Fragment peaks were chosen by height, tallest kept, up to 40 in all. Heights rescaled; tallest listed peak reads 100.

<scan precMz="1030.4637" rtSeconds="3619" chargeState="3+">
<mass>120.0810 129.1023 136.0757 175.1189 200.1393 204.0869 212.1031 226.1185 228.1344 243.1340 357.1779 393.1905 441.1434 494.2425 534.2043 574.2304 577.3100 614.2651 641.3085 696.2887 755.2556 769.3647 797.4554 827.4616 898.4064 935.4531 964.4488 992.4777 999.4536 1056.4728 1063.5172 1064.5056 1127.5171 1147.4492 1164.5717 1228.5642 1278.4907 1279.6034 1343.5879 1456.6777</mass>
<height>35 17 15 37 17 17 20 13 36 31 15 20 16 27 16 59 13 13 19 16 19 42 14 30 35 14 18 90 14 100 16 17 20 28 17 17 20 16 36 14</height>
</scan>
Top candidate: QVEVDC(+57.02)QQC(+57.02)MLEILDTAGTEQFTAM(+15.99)R
Match probability: 99%
PTMs: carbamidomethylation on C6, carbamidomethylation on C9 and oxidation on M25
Molecular formula: C126H205N35O47S4
Monoisotopic mass: 3088.3610 Da
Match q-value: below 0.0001
Species: Homo sapiens
Observed mass: 3088.369 Da
Order not shown by the fragments: Q1-V2, V4-C9, L11-I13, A24-M25
Annotated peaks: 1056.4728 y9, 992.4777 y9-CH4SO, 769.3647 y6, 175.1189 y1, 228.1344 b2, 1343.5879 y12, 898.4064 y7, 120.0810 Imm-F, 243.1340 internal LE, 1147.4492 b9, 494.2425 y4, 393.1905 y3, 1278.4907 b10, 1127.5171 y10, 641.3085 y5, 200.1393 a2, 1228.5642 y11, 1164.5717 y11-CH4SO, 1063.5172 y10-CH4SO, 534.2043 internal C(+57.02)MLE, 357.1779 b3, 1456.6777 y13, 999.4536 y8, 935.4531 y8-CH4SO, 577.3100 y5-CH4SO

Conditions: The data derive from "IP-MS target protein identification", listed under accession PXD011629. Conditions of this sample: material: SDS-PAGE gel band of immunoprecipitate; treatment: immunoprecipitation with monoclonal antibody; extract: antibody pull-down, in-gel digest. The proteins underwent trypsin digestion. Note that fragmentation was by HCD.